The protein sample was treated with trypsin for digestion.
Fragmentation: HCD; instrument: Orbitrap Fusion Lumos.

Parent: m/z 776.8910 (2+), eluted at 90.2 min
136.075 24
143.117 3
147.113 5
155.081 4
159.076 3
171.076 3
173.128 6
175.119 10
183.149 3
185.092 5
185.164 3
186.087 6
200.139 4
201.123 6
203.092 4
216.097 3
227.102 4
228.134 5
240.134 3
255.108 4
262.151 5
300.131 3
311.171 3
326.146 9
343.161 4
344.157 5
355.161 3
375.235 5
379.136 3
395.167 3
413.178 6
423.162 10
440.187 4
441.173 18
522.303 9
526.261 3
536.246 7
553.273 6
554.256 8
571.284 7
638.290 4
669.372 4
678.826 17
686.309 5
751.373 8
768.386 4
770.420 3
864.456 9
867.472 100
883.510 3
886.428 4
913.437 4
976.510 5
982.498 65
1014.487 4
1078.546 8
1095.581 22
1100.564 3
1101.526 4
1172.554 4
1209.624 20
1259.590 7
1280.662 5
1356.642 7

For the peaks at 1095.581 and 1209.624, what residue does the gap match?
That is a gap of 114.043, so it matches asparagine (N) (residue mass 114.043).

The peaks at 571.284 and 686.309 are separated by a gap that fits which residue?
The peaks are 115.025 apart, matching aspartate (D) with residue mass 115.027.

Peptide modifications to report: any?
Negative.

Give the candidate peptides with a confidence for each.
GTGGANIDPTFFLSR [0.99]

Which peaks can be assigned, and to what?
175.119 y1+, 262.151 y2+, 375.235 y3+, 522.303 y4+, 669.372 y5+, 770.420 y6+, 867.472 y7+, 982.498 y8+, 1095.581 y9+, 1209.624 y10+, 1280.662 y11+, 159.076 b2+, 216.097 b3+, 344.157 b5+, 571.284 b7+, 686.309 b8+, 1078.546 y9-NH3+, 255.108 b4-H2O+, 326.146 b5-H2O+, 440.187 b6-H2O+, 441.173 b6-NH3+, 553.273 b7-H2O+, 554.256 b7-NH3+, 173.128 int. LS-CO, 186.087 int. AN, 200.139 int. NI-CO, 201.123 int. LS, 228.134 int. NI, 300.131 int. GGAN, 343.161 int. NID

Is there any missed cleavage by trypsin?
Zero.

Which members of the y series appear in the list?
y1, y2, y3, y4, y5, y6, y7, y8, y9, y10 and y11.

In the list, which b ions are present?
b2, b3, b5, b7 and b8.

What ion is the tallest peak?
That's y7+ at m/z 867.472, in other words the last 7 residues (PTFFLSR), charge 1+.